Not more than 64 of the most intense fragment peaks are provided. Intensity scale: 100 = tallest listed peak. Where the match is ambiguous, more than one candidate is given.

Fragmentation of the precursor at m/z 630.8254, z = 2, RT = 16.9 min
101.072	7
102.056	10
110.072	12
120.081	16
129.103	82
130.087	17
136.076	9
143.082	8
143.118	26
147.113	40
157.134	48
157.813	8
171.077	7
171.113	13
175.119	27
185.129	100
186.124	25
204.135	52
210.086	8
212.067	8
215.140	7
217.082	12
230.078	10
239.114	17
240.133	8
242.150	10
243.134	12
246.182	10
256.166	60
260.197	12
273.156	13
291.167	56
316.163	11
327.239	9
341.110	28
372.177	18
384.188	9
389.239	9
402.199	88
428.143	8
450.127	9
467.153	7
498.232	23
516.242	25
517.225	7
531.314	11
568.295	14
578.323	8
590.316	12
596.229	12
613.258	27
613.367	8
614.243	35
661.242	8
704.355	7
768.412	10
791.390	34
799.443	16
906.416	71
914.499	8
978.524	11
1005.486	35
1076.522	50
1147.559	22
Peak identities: b2 = 185.129; y1-H2O = 129.103; y8 = 906.416; b3 = 256.166; y10 = 1076.522; a2 = 157.134; y1 = 147.113; y9 = 1005.486; y7 = 791.390; y11 = 1147.559; y1-NH3 = 130.087; y5 = 590.316; int AAV = 242.150; y2 = 246.182; immonium E = 102.056; immonium Q = 101.072; y6 = 704.355
Peptide: IAAVDSNSQEVK, 0.99
Mods: none | Calculated monoisotopic mass: 1259.6357 Da | Mass error: +0.4 ppm | Matched intensity: 44% | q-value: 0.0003 | Protein match: Protocadherin-like protein (LOC116305383, A0A6P8IZC5) | Termini: one end was not made by the enzyme | Stretches of unproven order: S8-E10

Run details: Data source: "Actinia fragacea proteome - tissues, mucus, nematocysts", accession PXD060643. Source species: Actinia fragacea. Experimental condition: extract: SDT buffer protein extract, trypsin digest. The protein sample was treated with trypsin for digestion. Instrument = Q Exactive HF; fragmentation = HCD.